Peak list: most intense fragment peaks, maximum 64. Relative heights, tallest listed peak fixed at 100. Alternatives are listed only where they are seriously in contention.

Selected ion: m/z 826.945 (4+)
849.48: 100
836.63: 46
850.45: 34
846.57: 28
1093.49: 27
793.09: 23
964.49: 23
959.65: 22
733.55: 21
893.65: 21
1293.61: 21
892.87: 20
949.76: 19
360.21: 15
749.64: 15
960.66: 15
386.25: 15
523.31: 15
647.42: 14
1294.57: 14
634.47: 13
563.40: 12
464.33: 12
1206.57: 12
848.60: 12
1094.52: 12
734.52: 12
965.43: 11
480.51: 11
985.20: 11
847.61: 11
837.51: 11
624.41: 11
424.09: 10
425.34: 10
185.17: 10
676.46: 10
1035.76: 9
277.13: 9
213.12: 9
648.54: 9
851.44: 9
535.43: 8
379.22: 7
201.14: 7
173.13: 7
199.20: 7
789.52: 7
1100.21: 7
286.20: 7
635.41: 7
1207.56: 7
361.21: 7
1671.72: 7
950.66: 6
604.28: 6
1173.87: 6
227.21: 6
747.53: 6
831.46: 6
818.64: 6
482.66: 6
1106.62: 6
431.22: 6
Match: AVK[Label:13C(6)15N(2)]DLVVLLFETALLSSGFSLEDPQTHSNR[Label:13C(6)15N(4)]
ID confidence: 99%
Formula: C135[13C]12H236N32[15N]6O47
Matched intensity: 75%
Bonds covered: 22 of 29
Order not fixed by the main ion series: A1-L5, G18-F19, P24-Q25, S28-N29
Fragment annotation: 185.17 (y1) | 386.25 (y3) | 424.09 (b8++) | 480.51 (b9++) | 482.66 (y8++) | 523.31 (y4) | 535.43 (b5) | 624.41 (y5) | 634.47 (b6) | 635.41 (b6 isotope) | 647.42 (y11++) | 733.55 (b7) | 734.52 (b7 isotope) | 749.64 (y13++) | 793.09 (y14++) | 818.64 (a8) | 831.46 (y7-H2O) | 836.63 (y15++) | 846.57 (b8) | 847.61 (b8 isotope) | 849.48 (y7) | 850.45 (y7 isotope) | 892.87 (y16++) | 949.76 (y17++) | 959.65 (b9) | 960.66 (b9 isotope) | 964.49 (y8) | 965.43 (y8 isotope) | 985.20 (y18++) | 1035.76 (y19++) | 1093.49 (y9) | 1094.52 (y9 isotope) | 1100.21 (y20++) | 1173.87 (y21++) | 1206.57 (y10) | 1207.56 (y10 isotope) | 1293.61 (y11) | 1294.57 (y11 isotope) | 1671.72 (y15)

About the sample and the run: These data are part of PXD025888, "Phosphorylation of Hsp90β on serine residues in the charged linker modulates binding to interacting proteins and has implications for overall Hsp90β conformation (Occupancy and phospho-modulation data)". The analysed material came from Homo sapiens. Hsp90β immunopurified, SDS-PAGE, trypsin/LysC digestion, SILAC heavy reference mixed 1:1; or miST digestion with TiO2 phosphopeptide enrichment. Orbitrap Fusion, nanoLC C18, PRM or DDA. Instrument = Orbitrap Fusion. Fragment m/z values are accurate only to about 0.5.